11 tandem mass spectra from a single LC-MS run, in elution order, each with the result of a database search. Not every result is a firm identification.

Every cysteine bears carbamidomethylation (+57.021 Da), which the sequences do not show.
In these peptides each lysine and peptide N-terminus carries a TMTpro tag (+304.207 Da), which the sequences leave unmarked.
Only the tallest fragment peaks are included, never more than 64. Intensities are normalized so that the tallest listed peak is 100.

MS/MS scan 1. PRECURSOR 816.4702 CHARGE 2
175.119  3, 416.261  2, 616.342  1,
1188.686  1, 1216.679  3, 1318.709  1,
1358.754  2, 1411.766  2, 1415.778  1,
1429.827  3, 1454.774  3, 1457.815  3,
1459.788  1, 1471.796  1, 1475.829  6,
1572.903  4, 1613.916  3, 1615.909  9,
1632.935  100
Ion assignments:
  175.12 y1
  416.26 y4
  616.34 y6
  1216.68 b5
  1358.75 b7
  1457.82 b8
  1188.69 a5
  1429.83 a8
ID: KQEAEAAVR plus a sodium ion in place of a proton (+21.982 Da), site not determined - 0.40

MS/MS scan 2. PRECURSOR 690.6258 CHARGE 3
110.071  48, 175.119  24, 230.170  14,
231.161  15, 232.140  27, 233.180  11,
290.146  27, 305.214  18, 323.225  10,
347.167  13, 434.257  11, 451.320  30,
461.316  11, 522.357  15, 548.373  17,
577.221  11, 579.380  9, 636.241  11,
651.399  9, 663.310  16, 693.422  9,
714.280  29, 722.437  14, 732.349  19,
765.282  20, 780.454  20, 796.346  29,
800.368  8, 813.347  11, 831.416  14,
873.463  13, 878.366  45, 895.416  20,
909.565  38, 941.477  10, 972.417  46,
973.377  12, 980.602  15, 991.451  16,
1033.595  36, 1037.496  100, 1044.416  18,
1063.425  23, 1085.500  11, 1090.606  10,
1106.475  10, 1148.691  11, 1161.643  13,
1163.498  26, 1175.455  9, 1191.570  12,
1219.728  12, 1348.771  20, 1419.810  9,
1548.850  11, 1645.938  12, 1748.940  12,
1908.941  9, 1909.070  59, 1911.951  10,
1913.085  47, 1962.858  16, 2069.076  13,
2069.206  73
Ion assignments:
  175.12 y1
  232.14 y2
  347.17 y3
  577.22 y5
  714.28 y6
  813.35 y7
  973.38 y8
  1044.42 y9
  1175.46 y10
  796.35 b5
  895.42 b6
  663.31 b4-18
  732.35 b5-64
  831.42 b6-64
  110.07 H immonium
  305.21 whole tag
ID: M[+15.9949]GGDDVMACVHDDN[+0.9840]GR - 0.99
Precursor error: -0.8 ppm | Bond coverage: 10 of 15

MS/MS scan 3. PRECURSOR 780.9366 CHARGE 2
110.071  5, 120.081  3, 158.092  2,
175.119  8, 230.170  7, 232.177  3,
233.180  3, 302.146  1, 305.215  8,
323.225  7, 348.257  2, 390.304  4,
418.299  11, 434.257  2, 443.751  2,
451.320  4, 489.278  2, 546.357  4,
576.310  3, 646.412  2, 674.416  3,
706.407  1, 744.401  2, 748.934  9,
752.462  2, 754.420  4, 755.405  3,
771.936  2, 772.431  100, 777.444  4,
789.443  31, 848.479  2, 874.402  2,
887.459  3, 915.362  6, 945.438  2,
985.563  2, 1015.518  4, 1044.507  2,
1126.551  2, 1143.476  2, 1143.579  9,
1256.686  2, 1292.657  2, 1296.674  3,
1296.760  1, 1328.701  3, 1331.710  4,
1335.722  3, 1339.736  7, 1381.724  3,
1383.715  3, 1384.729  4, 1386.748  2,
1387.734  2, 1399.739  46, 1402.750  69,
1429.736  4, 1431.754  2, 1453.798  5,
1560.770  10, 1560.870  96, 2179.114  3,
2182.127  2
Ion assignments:
  175.12 y1
  489.28 y5
  576.31 y6
  772.43 y8
  887.46 y9
  1015.52 y10
  1143.58 y11
  418.30 b1
  546.36 b2
  674.42 b3
  789.44 b4
  985.56 b6
  1386.75 b11
  158.09 y1-17
  302.15 y3-17
  754.42 y8-18
  755.41 y8-17
  1126.55 y11-17
  390.30 a1
  771.94 prec-18^2
  1560.87 prec
  305.22 whole tag
ID: LQQDPVSGLSGR - 0.99
Precursor error: -0.4 ppm | Bond coverage: 7 of 11

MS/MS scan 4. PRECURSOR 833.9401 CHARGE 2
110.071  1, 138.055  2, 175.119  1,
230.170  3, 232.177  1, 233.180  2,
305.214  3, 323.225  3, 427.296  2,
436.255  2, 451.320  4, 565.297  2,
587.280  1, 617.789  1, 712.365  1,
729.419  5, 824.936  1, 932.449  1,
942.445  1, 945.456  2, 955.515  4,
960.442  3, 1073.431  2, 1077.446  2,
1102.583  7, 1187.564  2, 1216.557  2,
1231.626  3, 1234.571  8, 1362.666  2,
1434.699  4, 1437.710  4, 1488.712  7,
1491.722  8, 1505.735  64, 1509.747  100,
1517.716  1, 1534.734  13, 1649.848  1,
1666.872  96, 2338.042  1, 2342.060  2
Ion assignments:
  451.32 y1
  955.52 y5
  1102.58 y6
  1231.63 y7
  436.26 b1
  565.30 b2
  712.37 b3
  960.44 b5
  1216.56 b7
  932.45 a5
  824.94 prec-18^2
  1666.87 prec
  305.21 whole tag
ID: MEFPEQQK, carrying a sodium ion in place of a proton (+21.982 Da) at an undetermined site - 0.40

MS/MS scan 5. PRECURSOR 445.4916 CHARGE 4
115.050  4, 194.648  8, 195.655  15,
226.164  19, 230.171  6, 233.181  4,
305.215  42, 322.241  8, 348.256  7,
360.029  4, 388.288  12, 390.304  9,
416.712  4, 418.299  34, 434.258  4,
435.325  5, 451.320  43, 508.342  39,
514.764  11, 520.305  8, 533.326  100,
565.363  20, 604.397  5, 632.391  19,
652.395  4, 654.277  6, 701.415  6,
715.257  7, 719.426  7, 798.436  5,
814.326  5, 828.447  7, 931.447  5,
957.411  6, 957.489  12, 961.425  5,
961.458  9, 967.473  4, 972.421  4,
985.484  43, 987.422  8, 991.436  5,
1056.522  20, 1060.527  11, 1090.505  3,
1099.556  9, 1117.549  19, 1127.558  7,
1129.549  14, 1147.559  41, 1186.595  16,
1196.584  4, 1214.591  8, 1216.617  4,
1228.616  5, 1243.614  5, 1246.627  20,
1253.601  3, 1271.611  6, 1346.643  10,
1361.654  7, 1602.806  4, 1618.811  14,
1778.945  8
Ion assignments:
  451.32 y1
  226.16 y1^2
  508.34 y2
  565.36 y3
  652.40 y4
  961.46 y7
  1060.53 y8
  1147.56 y9
  1246.63 y10
  1361.65 y11
  418.30 b1
  533.33 b2
  632.39 b3
  719.43 b4
  985.48 b6
  1056.52 b7
  1127.56 b8
  1214.59 b9
  1271.61 b10
  1129.55 y9-18
  1228.62 y10-18
  701.42 b4-18
  967.47 b6-18
  1196.58 b9-18
  1253.60 b10-18
  390.30 a1
  604.40 a3
  957.49 a6
  1099.56 a8
  1186.60 a9
  1243.61 a10
  1778.95 prec
  115.05 int. GG
  305.22 whole tag
ID: IDVSVEAASGGK + a calcium ion in place of two protons (+37.947 Da) (site open) - 0.90

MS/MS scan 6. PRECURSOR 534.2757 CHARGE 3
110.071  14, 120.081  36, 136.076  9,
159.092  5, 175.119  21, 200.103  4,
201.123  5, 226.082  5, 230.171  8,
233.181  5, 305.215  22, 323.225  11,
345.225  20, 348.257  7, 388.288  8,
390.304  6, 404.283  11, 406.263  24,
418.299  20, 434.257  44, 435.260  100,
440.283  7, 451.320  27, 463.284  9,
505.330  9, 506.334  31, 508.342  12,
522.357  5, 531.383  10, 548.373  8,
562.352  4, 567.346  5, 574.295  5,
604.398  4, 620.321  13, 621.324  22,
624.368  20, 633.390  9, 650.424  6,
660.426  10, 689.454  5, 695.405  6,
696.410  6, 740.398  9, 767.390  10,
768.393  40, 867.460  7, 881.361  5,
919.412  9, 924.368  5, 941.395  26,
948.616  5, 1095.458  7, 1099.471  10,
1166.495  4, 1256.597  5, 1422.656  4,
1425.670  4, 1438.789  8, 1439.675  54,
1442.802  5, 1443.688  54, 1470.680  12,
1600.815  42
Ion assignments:
  175.12 y1
  345.23 y3
  941.40 y8
  418.30 b1
  531.38 b2
  660.43 b3
  1256.60 b8
  924.37 y8-17
  1166.50 y10-17
  390.30 a1
  1600.82 prec
  305.22 whole tag
ID: IIEPMACDGLR + a sodium ion in place of a proton (+21.982 Da) (site open) - 0.40

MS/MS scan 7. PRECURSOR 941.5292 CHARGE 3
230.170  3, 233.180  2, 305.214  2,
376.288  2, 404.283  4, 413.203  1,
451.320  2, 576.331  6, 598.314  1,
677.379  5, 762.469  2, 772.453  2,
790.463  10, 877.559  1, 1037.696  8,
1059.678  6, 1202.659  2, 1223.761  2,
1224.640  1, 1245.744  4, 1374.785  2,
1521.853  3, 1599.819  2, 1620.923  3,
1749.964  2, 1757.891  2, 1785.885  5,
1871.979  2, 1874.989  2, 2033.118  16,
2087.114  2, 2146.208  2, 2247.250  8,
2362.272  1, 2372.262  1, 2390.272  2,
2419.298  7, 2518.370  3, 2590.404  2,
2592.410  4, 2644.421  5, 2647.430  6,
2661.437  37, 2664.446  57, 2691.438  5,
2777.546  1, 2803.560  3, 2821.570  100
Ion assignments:
  451.32 y1
  1037.70 y4
  1223.76 y6
  1374.79 y7
  1521.85 y8
  1620.92 y9
  1749.96 y10
  2033.12 y13
  2146.21 y14
  2247.25 y15
  2362.27 y16
  2419.30 y17
  404.28 b1
  576.33 b3
  677.38 b4
  790.46 b5
  1202.66 b9
  1599.82 b12
  1785.89 b14
  2372.26 b17
  772.45 b5-18
  376.29 a1
  762.47 a5
  1757.89 a14
  413.20 int. PSVE
  305.21 whole tag
ID: VGDTIPSVEVFEGEPGKK plus a sodium ion in place of a proton (+21.982 Da), site not determined - 0.90

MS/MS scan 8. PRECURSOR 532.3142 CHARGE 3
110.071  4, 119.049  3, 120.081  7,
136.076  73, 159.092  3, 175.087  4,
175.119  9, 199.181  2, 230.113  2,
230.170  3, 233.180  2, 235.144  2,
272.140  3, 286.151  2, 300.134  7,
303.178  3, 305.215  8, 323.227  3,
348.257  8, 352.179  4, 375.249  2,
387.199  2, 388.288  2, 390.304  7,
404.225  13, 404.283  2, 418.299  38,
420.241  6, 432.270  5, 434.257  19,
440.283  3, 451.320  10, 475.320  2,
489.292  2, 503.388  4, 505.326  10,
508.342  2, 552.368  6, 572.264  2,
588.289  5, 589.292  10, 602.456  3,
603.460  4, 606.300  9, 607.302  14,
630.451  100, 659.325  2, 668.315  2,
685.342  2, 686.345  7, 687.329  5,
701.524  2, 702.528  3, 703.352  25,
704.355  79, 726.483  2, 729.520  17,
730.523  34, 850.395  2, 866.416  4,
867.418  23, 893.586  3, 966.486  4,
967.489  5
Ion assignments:
  175.12 y1
  303.18 y2
  404.23 y3
  606.30 y4
  703.35 y5
  352.18 y5^2
  866.42 y6
  418.30 b1
  630.45 b3
  729.52 b4
  286.15 y2-17
  387.20 y3-17
  588.29 y4-18
  685.34 y5-18
  390.30 a1
  503.39 a2
  602.46 a3
  701.52 a4
  230.11 int. TQ
  272.14 int. PW[+15.9949]-28
  300.13 int. PW[+15.9949]
  136.08 Y immonium
  159.09 W immonium
  305.22 whole tag
ID: LLVVYPW[+15.9949]TQR - 0.75

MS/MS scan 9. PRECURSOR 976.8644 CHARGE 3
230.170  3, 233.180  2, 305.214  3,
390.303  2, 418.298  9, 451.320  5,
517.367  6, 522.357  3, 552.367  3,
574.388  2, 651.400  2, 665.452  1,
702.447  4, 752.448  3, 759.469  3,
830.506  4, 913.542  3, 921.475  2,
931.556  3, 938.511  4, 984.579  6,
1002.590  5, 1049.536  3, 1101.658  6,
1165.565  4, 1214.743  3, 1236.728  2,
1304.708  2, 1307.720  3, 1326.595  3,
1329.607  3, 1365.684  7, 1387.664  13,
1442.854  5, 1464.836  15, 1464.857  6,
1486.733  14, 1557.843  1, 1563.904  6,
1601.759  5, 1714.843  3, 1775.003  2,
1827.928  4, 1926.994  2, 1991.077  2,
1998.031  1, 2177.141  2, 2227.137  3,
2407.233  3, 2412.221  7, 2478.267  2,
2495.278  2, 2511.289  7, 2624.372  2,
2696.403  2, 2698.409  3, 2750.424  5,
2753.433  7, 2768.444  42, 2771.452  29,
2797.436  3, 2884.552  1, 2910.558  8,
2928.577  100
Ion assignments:
  451.32 y1
  522.36 y2
  651.40 y3
  752.45 y4
  938.51 y6
  1365.68 y10
  1601.76 y12
  1714.84 y13
  1827.93 y14
  1926.99 y15
  1998.03 y16
  2227.14 y19
  2412.22 y21
  2511.29 y22
  418.30 b1
  517.37 b2
  574.39 b3
  702.45 b4
  759.47 b5
  830.51 b6
  931.56 b7
  1002.59 b8
  1101.66 b9
  1214.74 b10
  1464.84 b12
  1563.90 b13
  1775.00 b15
  1991.08 b17
  2177.14 b19
  2407.23 b21
  2478.27 b22
  1049.54 y7-18
  913.54 b7-18
  984.58 b8-18
  390.30 a1
  2928.58 prec
  305.21 whole tag
ID: LVGQGATAVLLDVPNSEGETEAK with a sodium ion in place of a proton (+21.982 Da); the site is not settled - 0.90

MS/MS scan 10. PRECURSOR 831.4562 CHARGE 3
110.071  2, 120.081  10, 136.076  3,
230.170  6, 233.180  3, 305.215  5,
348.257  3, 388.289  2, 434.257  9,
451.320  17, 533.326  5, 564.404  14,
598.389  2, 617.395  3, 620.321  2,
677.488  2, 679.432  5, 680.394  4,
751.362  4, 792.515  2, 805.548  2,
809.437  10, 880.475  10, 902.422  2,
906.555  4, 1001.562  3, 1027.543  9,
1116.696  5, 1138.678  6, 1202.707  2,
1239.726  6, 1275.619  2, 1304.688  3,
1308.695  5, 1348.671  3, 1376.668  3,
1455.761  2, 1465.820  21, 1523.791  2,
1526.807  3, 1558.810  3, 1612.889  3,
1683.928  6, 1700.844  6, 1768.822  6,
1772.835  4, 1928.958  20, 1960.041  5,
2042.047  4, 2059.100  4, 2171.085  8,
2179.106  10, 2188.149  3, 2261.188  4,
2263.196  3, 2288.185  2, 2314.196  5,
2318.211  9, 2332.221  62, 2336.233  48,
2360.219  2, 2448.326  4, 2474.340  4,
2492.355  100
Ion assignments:
  451.32 y1
  564.40 y2
  679.43 y3
  792.52 y4
  906.56 y5
  1116.70 y7
  1465.82 y10
  1612.89 y11
  1683.93 y12
  1960.04 y14
  2059.10 y15
  434.26 b1
  533.33 b2
  680.39 b3
  809.44 b4
  880.48 b5
  1027.54 b6
  1275.62 b8
  1376.67 b9
  1700.84 b12
  1928.96 b14
  2042.05 b15
  1348.67 a9
  2492.36 prec
  120.08 F immonium
  305.22 whole tag
ID: EVFEAFPETPINIDIK with a sodium ion in place of a proton (+21.982 Da); the site is not settled - 0.90

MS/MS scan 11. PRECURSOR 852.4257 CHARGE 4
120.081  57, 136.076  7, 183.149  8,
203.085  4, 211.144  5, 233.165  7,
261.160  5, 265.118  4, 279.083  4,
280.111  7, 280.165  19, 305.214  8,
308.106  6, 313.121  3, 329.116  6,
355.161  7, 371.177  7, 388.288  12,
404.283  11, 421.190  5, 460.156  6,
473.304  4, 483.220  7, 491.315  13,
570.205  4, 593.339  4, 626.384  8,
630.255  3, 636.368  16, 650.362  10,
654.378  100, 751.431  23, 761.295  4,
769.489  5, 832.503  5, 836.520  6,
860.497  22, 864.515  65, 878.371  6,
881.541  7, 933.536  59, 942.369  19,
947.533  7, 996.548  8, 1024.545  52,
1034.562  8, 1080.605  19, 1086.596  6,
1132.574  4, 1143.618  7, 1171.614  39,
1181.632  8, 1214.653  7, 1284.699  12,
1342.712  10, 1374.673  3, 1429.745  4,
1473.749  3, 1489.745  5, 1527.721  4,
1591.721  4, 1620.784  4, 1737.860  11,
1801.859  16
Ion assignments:
  329.12 y2
  460.16 y3
  942.37 y7
  1374.67 y8
  1591.72 y10
  1801.86 y12
  404.28 b1
  491.32 b2
  654.38 b3
  751.43 b4
  864.52 b5
  1024.55 b6
  1171.61 b7
  1284.70 b8
  265.12 y2-64
  570.21 y4-18
  878.37 y7-64
  1527.72 y10-64
  1737.86 y12-64
  473.30 b2-18
  636.37 b3-18
  626.38 a3
  836.52 a5
  996.55 a6
  1143.62 a7
  183.15 int. PL-28
  211.14 int. PL
  233.17 int. FI-28
  261.16 int. FI
  279.08 int. MM[+15.9949]
  280.11 int. CF-28
  308.11 int. CF
  355.16 int. PEQ
  371.18 int. PLC
  421.19 int. LCF
  483.22 int. PEQQ
  593.34 int. CK
  650.36 int. GCK
  761.30 int. PEQQMM[+15.9949]
  860.50 int. PLGCK
  120.08 F immonium
  136.08 Y immonium
  305.21 whole tag
ID: VSYPLCFIFSSPLGCKPEQQMM[+15.9949]Y - 0.65; or VSYPLCFIFSSPLGCKPEQQM[+15.9949]MY - 0.30
Too few site-determining ions to place the modification firmly.

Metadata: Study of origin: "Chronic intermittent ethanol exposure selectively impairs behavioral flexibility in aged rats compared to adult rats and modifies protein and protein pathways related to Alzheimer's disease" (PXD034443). organism=Rattus norvegicus. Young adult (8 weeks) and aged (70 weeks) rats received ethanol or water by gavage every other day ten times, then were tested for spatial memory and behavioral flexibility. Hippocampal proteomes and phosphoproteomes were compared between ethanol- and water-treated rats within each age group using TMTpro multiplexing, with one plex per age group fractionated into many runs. Conditions of this sample: material: hippocampus; time: aged (70 weeks old at start); tmt mix: ethanol gavage and water gavage rats; fraction: 1. Proteolysis: trypsin. Source instrument: Q Exactive HF.